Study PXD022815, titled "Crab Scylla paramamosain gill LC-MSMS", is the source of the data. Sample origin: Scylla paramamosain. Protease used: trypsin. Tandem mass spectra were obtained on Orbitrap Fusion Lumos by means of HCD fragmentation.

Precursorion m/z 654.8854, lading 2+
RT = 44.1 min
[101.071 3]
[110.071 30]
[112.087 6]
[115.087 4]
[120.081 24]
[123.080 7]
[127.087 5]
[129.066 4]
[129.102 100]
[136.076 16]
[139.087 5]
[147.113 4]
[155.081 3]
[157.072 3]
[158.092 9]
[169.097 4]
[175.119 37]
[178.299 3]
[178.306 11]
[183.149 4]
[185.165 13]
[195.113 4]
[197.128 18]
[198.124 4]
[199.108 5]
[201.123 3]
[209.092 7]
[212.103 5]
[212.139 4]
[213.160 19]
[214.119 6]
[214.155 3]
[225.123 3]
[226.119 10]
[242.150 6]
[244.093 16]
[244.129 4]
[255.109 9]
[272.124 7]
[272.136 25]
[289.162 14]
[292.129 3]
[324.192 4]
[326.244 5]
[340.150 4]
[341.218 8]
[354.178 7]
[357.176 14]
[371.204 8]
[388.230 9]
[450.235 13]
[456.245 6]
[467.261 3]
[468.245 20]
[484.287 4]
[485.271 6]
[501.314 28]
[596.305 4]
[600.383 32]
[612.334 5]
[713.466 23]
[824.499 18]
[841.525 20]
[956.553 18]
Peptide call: [Gln->pyro-Glu]-QLKDQLVLVNR
P(correct): 0.99
Monoisotopic mass: 1307.7561 Da
Share of listed intensity explained: 57%
Bond coverage: 9 of 10
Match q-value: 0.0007
Protein's organism: Scylla paramamosain
Precursor neutral mass: 1307.756 Da
Identified fragments: {"175.12": "y1", "600.38": "y5", "501.31": "y4", "272.14": "y2-NH3", "713.47": "y6", "841.53": "y7", "468.25": "b4", "213.16": "int. LV", "956.55": "y8", "824.50": "y7-NH3", "197.13": "a2", "244.09": "int. DQ", "357.18": "int. DQL", "289.16": "y2", "185.17": "int. LV-CO", "450.24": "b4-H2O", "388.23": "y3", "158.09": "y1-NH3", "341.22": "int. QLV", "371.20": "y3-NH3", "242.15": "int. QL", "485.27": "int. LKDQ", "112.09": "imm R-NH3", "456.25": "int. DQLV", "214.12": "int. VN", "326.24": "int. LVL", "484.29": "y4-NH3", "244.13": "int. KD", "596.31": "b5", "214.16": "int. QL-CO", "101.07": "imm Q", "225.12": "b2"}